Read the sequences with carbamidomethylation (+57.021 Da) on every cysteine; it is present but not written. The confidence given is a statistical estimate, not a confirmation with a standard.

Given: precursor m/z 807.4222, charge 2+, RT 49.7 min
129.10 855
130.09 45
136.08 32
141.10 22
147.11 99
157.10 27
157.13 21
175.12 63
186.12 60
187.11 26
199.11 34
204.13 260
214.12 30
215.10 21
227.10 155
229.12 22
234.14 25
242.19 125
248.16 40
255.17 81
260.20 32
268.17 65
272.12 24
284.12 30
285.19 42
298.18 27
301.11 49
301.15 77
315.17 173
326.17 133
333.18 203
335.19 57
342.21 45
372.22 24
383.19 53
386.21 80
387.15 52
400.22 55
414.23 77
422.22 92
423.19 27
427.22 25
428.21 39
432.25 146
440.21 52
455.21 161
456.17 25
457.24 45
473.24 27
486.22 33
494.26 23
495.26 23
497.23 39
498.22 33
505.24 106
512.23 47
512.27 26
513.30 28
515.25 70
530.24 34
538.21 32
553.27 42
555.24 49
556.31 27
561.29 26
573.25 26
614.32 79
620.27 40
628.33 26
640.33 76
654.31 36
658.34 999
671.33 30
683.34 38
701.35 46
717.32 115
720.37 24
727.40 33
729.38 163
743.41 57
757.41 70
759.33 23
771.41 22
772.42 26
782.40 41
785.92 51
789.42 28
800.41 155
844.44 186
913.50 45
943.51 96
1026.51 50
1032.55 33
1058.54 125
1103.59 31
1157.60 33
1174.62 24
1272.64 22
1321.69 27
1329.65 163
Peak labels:
ion	m/z
y6	658.34
a1	129.10
y2	204.13
y3	333.18
y8	844.44
y3-18	315.17
y14^2	729.38
y13	1329.65
internal-PEVE	455.21
internal-PE	227.10
y4	432.25
internal-VPE	326.17
y10	1058.54
y1	147.11
y9	943.51
internal-KGD	301.15
y4-18	414.23
y6-18	640.33
y7	757.41
b2-17	268.17
y2-18	186.12
internal-KGDV	400.22
internal-GDVD	387.15
b4-17	440.21
internal-PEVEG	512.23
b3	342.21
y1-17	130.09
b4	457.24
b2	285.19
b6-17	654.31
internal-PE-28	199.11
y11	1157.60
b6	671.33
b1	157.10
b5	556.31
y2-17	187.11
y5	561.29
internal-GDV	272.12
y14-18^2	720.37
internal-EV	229.12
y12	1272.64
internal-DV	215.10
Rank 1: [+43.0058]-IKGDVDVSVPEVEGK [near certain]
Mods: carbamylation on the N-terminus
Monoisotopic mass: 1612.8308 Da
Mass error: -0.6 ppm
Share of listed intensity explained: 66%
Cleavages seen: 14 of 14
Protein: Neuroblast differentiation-associated protein AHNAK (AHNAK, Q09666)
Residues: 2467-2481
Protein's organism: Homo sapiens
Order not shown by the fragments: none

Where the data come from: The sample material stems from Homo sapiens. Recorded for this sample: clinical group: histologically normal; time: adult; material: CD4+ T cells; extract: basic reversed-phase peptide fractionation; method: basic reversed-phase fractionation, LTQ Orbitrap Elite; fraction: 19. Proteins were cut into peptides with trypsin. Fragmentation: HCD.